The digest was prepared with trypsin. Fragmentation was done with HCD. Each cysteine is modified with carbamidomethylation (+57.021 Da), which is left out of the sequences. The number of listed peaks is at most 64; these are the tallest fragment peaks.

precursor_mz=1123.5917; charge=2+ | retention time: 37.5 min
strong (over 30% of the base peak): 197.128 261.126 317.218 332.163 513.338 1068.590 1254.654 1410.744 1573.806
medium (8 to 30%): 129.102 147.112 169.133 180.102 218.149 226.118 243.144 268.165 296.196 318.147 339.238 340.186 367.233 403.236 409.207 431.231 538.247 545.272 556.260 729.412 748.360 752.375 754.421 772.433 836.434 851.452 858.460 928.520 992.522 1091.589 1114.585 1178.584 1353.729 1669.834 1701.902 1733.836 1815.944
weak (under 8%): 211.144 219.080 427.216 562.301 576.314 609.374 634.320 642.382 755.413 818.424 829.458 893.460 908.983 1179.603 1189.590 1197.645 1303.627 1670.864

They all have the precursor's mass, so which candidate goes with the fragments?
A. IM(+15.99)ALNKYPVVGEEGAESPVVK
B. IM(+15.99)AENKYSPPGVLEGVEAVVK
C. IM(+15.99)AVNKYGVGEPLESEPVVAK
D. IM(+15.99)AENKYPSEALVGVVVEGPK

C
The number of matched b and y ions is 4 for A, 5 for B, 24 for C and 5 for D.

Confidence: 99%
Identified fragments: 129.102 y1-H2O, 147.112 y1, 197.128 b2-CH4SO, 211.144 int(PL), 218.149 y2, 219.080 int(M(+15.99)A), 243.144 int(NK), 261.126 b2, 268.165 b3-CH4SO, 296.196 int(PVV), 317.218 y3, 318.147 int(M(+15.99)AV), 332.163 b3, 340.186 int(EPL), 367.233 b4-CH4SO, 403.236 a4, 427.216 int(PLES), 431.231 b4, 513.338 y5, 545.272 b5, 556.260 int(PLESE), 609.374 b6-CH4SO, 642.382 y6, 729.412 y7, 772.433 b7-CH4SO, 818.424 b7-H2O, 829.458 b8-CH4SO, 836.434 b7, 851.452 y16++, 858.460 y8, 893.460 b8, 928.520 b9-CH4SO, 992.522 b9, 1068.590 y10, 1091.589 p-CH4SO++, 1114.585 p-H2O++, 1178.584 b11, 1254.654 y12, 1353.729 y13, 1410.744 y14, 1573.806 y15, 1669.834 b16-CH4SO, 1701.902 y16, 1733.836 b16, 1815.944 y17